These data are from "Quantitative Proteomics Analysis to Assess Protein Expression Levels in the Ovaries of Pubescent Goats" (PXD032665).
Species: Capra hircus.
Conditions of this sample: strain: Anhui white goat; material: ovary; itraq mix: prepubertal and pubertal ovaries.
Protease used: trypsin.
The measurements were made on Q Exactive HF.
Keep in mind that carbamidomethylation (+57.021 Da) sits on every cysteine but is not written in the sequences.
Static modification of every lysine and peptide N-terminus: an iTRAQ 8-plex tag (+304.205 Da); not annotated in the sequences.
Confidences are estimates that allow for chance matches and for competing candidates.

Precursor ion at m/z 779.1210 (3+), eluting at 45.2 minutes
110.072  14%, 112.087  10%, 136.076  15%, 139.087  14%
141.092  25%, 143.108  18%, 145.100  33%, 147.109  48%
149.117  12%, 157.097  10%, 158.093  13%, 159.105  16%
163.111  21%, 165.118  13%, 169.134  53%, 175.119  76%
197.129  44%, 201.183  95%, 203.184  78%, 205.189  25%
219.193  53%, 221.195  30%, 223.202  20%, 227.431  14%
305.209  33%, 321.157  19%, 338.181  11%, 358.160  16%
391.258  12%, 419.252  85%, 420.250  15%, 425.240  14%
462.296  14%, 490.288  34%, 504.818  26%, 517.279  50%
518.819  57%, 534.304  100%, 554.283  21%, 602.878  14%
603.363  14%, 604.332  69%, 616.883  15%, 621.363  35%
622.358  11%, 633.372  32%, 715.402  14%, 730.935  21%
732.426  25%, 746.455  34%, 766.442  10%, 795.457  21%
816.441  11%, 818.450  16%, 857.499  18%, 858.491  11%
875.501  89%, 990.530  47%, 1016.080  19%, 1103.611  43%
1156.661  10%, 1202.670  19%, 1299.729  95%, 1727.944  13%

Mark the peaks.
y1+ (175.119), y2+ (338.181), y4+ (534.304), y5+ (633.372), y6+ (746.455), y7+ (875.501), y8+ (990.530), y9+ (1103.611), y10+ (1202.670), y11+ (1299.729), b1+ (419.252), b2+ (490.288), b3+ (604.332), b4++ (518.819), b6++ (616.883), b8++ (730.935), b9++ (795.457), y1-NH3+ (158.093), y2-NH3+ (321.157), y4-NH3+ (517.279), y7-H2O+ (857.499), a1+ (391.258), a2+ (462.296), internal PV-CO (169.134), internal PV (197.129), internal LDE (358.160), internal PVLD (425.240), internal PVLDE (554.283), imm. R-NH3 (112.087), imm. Y (136.076)

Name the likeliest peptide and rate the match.
NANKPVLDEIVPVYR
Estimated confidence: firm
Not ruled out: none

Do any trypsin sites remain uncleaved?
None.

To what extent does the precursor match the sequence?
m/z (calc) = 779.1246; error = -4.7 ppm.

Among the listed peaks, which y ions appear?
y1, y2, y4, y5, y6, y7, y8, y9, y10 and y11.